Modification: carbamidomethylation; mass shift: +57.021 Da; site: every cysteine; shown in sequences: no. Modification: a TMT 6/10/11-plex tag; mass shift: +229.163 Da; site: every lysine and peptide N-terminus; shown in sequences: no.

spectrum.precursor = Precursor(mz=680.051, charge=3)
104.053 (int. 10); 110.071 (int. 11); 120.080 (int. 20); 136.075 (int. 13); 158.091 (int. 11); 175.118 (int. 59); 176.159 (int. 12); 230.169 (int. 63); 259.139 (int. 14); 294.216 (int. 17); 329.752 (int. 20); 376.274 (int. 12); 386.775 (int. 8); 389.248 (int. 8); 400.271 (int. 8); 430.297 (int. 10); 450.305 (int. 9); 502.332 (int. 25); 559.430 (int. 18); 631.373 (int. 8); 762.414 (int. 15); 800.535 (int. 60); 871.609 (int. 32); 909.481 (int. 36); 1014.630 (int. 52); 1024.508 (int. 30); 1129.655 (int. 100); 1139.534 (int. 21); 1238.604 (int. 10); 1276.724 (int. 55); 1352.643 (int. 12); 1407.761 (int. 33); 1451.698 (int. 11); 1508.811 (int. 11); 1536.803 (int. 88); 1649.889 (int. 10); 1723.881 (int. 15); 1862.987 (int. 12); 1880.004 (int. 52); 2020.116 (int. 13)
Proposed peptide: KVNVDDFMEILTR (0.99)
Elemental formula: C85[13C]8H154N20[15N]2O26S
Matched intensity: 78%
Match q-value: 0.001
Protein: Uncharacterized protein (NEMVEDRAFT_v1g243450, A7S7W7)
Protein positions: 633-645
Taxon: Nematostella vectensis
Neutral mass: 2037.131 Da
Termini: one end was not made by the enzyme
Order not fixed by the main ion series: L11-T12
Fragment assignments: 1129.655 b6 | 1536.803 b9 | 230.169 whole tag | 800.535 b3 | 175.118 y1 | 1276.724 b7 | 1014.630 b5 | 909.481 y7 | 1407.761 b8 | 1024.508 y8 | 502.332 y4 | 1139.534 y9 | 120.080 imm(F) | 559.430 a1 | 294.216 b1^2 | 762.414 y6 | 259.139 y2-NH3 | 1352.643 y11 | 158.091 y1-NH3 | 1508.811 a9 | 104.053 imm(M) | 1649.889 b10 | 1238.604 y10 | 450.305 b4^2 | 631.373 y5 | 389.248 y3

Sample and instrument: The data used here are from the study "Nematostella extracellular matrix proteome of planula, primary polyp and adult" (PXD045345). The biological material was derived from Nematostella vectensis. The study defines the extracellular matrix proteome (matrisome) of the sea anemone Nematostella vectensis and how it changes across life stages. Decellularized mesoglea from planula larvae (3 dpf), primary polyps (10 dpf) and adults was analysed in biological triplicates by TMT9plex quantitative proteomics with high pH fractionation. Sample details: material: decellularized mesoglea (extracellular matrix). Proteolytic enzyme: trypsin. Run on Q Exactive.